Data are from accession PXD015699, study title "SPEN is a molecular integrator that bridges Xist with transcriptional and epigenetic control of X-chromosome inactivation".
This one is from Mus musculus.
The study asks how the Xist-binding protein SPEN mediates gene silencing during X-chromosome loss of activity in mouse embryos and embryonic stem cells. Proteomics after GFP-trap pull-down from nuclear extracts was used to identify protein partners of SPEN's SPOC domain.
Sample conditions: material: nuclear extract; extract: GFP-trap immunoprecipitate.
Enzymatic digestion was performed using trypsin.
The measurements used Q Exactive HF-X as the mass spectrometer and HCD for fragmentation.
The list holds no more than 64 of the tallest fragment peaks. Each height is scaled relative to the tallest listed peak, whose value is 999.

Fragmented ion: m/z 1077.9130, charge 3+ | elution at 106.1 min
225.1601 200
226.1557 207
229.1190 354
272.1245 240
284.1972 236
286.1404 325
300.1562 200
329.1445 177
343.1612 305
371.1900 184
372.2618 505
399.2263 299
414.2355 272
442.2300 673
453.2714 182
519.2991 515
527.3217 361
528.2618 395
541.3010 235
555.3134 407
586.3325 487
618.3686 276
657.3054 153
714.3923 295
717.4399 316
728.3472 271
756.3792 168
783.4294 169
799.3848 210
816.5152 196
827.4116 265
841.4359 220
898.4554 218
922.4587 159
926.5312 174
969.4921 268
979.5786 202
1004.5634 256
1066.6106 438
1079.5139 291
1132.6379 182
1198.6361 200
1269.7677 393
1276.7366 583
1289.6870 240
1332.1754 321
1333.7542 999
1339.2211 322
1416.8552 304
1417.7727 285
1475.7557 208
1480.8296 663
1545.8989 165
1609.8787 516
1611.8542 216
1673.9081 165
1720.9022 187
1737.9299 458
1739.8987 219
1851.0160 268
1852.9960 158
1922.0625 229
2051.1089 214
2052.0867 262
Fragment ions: 372.2618: y3, 519.2991: y4, 618.3686: y5, 717.4399: y6, 816.5152: y7, 979.5786: y8, 1066.6106: y9, 1276.7366: y11, 1333.7542: y12, 1480.8296: y13, 1609.8787: y14, 1737.9299: y15, 1851.0160: y16, 1922.0625: y17, 2051.1089: y18, 1289.6870: y23++, 1339.2211: y24++, 284.1972: b3, 399.2263: b4, 555.3134: b6, 783.4294: b8, 969.4921: b10, 1269.7677: y12-CH4SO, 1720.9022: y15-NH3, 527.3217: a6, 226.1557: internal PK, 229.1190: internal ID, 272.1245: internal DGV, 286.1404: internal IDG, 300.1562: internal VEA, 442.2300: internal EALQ
Proposed sequence: GLIDGVVEADLVEALQEFGPISYVVVM(ox)PKK (99%)
Mods: oxidation on M27 | Molecular formula: C148H239N33O45S | Theoretical neutral mass: 3230.7149 Da | Share of listed intensity explained: 59% | Bonds covered: 21 of 29 | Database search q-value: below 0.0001 | Protein's organism: Mus musculus | Precursor neutral mass: 3230.717 Da